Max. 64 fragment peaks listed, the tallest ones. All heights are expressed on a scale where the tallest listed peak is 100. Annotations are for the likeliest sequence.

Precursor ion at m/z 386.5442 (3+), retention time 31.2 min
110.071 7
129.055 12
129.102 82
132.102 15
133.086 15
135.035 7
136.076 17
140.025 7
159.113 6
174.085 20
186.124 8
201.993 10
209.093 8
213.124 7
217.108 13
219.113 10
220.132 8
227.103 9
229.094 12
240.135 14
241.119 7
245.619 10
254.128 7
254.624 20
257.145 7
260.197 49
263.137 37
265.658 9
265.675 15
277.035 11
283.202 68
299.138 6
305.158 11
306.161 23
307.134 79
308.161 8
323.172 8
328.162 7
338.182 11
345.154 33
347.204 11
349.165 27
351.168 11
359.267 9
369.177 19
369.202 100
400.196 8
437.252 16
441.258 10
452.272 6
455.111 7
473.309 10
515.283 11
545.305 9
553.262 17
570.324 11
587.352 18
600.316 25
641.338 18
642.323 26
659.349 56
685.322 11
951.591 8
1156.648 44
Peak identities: y(1) = 132.102 | b(2)-H2O = 240.135 | b(2)-NH3 = 241.119 | y(2) = 260.197 | y(3) = 359.267 | b(3)-H2O = 369.177 | y(4) = 473.309 | b(5)-H2O = 553.262 | y(5)-NH3 = 570.324 | y(5) = 587.352 | b(6) = 685.322
Likeliest peptide: KEEPSNNVKL, 0.99
Mods: none
Theoretical neutral mass: 1156.6088 Da
Error: +1.7 ppm
Matched intensity: 15%
Bonds covered: 5 of 9
Source protein: Importin subunit beta-1 (KPNB1, Q14974)
Position in protein: 183-192
Protein's organism: Homo sapiens
Observed mass: 1156.611 Da
Stretches of unproven order: K1-S5

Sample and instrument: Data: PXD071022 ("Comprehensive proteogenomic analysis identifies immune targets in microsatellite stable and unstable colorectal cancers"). The sample was sourced from Homo sapiens. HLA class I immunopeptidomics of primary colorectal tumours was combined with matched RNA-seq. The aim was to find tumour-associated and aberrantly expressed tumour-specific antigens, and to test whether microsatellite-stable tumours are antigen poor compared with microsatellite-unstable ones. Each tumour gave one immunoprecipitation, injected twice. Recorded for this sample: material: primary tumor tissue (colon); clinical group: colorectal adenocarcinoma; extract: HLA class I peptides (W6/32 immunoprecipitation). The peptides were not produced by a protease digestion step. Mass spectrometer: Orbitrap Ascend.